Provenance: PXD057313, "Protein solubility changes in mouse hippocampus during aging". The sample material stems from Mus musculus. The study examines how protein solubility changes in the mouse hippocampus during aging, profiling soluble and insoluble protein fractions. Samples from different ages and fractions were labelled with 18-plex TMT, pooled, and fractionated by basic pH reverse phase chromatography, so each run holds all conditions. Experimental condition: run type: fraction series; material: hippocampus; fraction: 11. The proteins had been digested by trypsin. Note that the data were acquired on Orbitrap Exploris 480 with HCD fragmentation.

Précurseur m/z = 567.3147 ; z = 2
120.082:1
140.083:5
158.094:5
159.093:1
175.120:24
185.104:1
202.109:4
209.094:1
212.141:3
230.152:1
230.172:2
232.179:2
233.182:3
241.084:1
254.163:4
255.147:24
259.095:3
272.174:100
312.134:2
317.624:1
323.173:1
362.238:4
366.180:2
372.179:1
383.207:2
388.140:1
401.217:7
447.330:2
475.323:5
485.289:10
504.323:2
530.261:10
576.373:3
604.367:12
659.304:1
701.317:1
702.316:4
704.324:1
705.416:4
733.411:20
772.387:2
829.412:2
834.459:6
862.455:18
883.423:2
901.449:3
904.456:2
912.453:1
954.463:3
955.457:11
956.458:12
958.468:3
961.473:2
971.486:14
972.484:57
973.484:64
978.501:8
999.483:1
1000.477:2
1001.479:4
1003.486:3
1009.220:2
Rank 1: [TMTpro]-GLEEEPR (confidence 0.98)
Elemental formula: C42[13C]7H81N11[15N]2O17 | Monoisotopic mass: 1132.6049 Da | Precursor error: +8.8 ppm | Bonds covered: 6 of 6 | Source protein: Pleckstrin homology domain containing, family A member 5 (Plekha5, E9Q6H8) | Taxon: Mus musculus | Neutral mass: 1132.615 Da
Matched peaks:
158.094  y1-NH3+
175.120  y1+
241.084  internal EE-H2O
254.163  y2-H2O+
255.147  y2-NH3+
259.095  internal EE
272.174  y2+
362.238  b1+
372.179  internal LEE
383.207  y3-H2O+
388.140  internal EEE
401.217  y3+
447.330  a2+
475.323  b2+
530.261  y4+
576.373  a3+
604.367  b3+
659.304  y5+
705.416  a4+
733.411  b4+
772.387  y6+
834.459  a5+
862.455  b5+